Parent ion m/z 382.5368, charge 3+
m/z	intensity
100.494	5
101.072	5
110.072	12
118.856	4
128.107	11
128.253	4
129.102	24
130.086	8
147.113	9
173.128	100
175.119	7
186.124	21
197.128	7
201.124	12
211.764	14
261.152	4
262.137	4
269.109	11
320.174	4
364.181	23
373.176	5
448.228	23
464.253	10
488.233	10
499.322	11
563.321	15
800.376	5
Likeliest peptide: RYQPLPEDK, 99%
Modified residues: none | Chemical formula: C51H80N14O16 | Precursor error: +0.8 ppm | Cleavages seen: 5 of 8 | Organism: Bacillus subtilis | Precursor neutral mass: 1144.589 Da | Residues whose order the peaks leave open: R1-Y2, P4-L5, P6-E7
Matched peaks:
  129.10 y_1-18
  448.23 b_3
  488.23 y_4
  147.11 y_1
  130.09 y_1-17
  101.07 Imm-Q
  373.18 y_3-18
  262.14 y_2
  320.17 b_2

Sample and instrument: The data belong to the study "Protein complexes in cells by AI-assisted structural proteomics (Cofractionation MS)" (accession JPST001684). The material is from Bacillus subtilis subsp. subtilis str. 168. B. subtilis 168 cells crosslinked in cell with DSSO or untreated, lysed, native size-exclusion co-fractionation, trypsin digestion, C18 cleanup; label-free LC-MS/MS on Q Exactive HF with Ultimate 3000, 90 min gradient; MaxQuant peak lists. Sample conditions: strain: 168. Proteins were cut into peptides with trypsin.